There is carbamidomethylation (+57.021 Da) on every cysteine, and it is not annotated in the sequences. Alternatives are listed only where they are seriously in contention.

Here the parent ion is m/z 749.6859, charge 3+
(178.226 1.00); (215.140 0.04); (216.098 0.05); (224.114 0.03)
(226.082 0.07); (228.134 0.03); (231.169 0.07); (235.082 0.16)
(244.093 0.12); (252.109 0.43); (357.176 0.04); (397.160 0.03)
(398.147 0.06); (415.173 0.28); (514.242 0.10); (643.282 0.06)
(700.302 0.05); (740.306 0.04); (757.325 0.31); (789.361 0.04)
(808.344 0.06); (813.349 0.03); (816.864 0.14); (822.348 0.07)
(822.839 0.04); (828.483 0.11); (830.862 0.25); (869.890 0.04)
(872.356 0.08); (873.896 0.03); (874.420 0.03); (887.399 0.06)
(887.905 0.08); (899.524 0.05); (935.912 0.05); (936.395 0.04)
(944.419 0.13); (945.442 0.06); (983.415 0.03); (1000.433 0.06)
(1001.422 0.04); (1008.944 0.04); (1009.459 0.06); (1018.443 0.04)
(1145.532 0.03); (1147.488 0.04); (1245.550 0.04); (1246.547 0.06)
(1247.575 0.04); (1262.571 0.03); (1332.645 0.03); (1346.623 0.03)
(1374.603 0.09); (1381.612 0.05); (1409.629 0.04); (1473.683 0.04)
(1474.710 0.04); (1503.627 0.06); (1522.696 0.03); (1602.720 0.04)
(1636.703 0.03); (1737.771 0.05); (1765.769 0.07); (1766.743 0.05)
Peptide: NHYVEGGDAGNRENFINELV (secure)
Mods: none
Molecular formula: C96H143N29O34
Monoisotopic mass: 2246.0352 Da
Error: +0.3 ppm
Cleavages seen: 11 of 19
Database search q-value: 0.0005
What each peak is:
int. EN-CO: 216.10
a2: 224.11
int. EN-H2O: 226.08
int. IN: 228.13
y2: 231.17
b2-NH3: 235.08
int. EN: 244.09
b2: 252.11
int. INE: 357.18
b3-H2O: 397.16
b3-NH3: 398.15
b3: 415.17
b4: 514.24
b5: 643.28
b6: 700.30
b7-NH3: 740.31
b7: 757.33
b15-NH3^2+: 822.35
b15^2+: 830.86
b8: 872.36
b16^2+: 887.40
b16^2+ 13C: 887.91
b17-NH3^2+: 935.91
b17^2+: 944.42
b18-NH3^2+: 1000.43
b18^2+: 1008.94
y13-NH3: 1473.68

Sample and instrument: Material from Arabidopsis thaliana was analysed. The sample: strain: Col-0; method: IP-MS, 140 min gradient, Orbitrap. Enzyme: trypsin. Fragmentation: HCD.